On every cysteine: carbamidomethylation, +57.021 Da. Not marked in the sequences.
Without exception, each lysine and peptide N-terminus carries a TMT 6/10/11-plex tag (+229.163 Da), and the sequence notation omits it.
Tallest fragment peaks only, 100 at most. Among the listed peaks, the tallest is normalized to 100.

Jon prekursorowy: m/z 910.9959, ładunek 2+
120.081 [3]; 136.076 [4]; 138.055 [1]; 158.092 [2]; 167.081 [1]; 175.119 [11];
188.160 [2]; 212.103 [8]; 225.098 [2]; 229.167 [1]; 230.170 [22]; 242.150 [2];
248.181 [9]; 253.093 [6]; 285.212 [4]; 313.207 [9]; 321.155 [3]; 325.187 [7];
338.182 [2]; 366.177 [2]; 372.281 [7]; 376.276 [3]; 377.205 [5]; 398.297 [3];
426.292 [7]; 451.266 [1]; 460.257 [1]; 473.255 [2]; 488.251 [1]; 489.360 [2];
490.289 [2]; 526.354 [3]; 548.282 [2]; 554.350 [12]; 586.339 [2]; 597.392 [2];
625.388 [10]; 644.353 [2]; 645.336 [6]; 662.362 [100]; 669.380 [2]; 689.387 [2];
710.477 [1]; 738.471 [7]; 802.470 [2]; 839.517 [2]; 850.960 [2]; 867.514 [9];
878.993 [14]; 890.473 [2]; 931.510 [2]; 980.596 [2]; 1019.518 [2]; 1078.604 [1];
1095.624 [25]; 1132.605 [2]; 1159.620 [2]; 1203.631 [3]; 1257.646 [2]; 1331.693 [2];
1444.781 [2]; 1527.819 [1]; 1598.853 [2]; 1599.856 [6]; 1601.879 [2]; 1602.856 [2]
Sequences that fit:
  M[+15.9949]IQALELDPNLYR (prob. 99%)
Mods: oxidation on M1
Molecular formula: C78[13C]4H134N19[15N]O24S
Theoretical neutral mass: 1819.9705 Da
Matched intensity: 76%
Bond coverage: 10 of 12
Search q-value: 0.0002
Protein match: Myosin-14 (MYH14, Q7Z406)
Residues: 767-779
Precursor neutral mass: 1819.977 Da
Labelled peaks: y1+ (175.12), y2+ (338.18), y3+ (451.27), y5+ (662.36), y7+ (890.47), y8+ (1019.52), y9+ (1132.61), y10+ (1203.63), y11+ (1331.69), y12+ (1444.78), b1+ (377.21), b2+ (490.29), b4+ (689.39), b5+ (802.47), b6+ (931.51), b8+ (1159.62), y1-NH3+ (158.09), y2-NH3+ (321.16), y4-NH3+ (548.28), y5-NH3+ (645.34), b2-CH4SO+ (426.29), b3-CH4SO+ (554.35), b4-CH4SO+ (625.39), b5-CH4SO+ (738.47), b6-CH4SO+ (867.51), b7-CH4SO+ (980.60), b8-CH4SO+ (1095.62), precursor-CH4SO++ (878.99), int. PN (212.10), int. IQ (242.15), int. PNL (325.19), int. PNLY (488.25), immonium Y (136.08), intact tag (230.17)

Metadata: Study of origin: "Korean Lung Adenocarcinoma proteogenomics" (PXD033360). Taxon: Homo sapiens. Recorded for this sample: material: lung tissue; clinical group: never-smoker lung adenocarcinoma without EGFR or ALK alteration; extract: tryptic peptides, high-pH reversed-phase fraction, global proteome; fraction: 17. Enzymatic digestion was performed using trypsin. MS/MS on Q Exactive, fragmentation by HCD.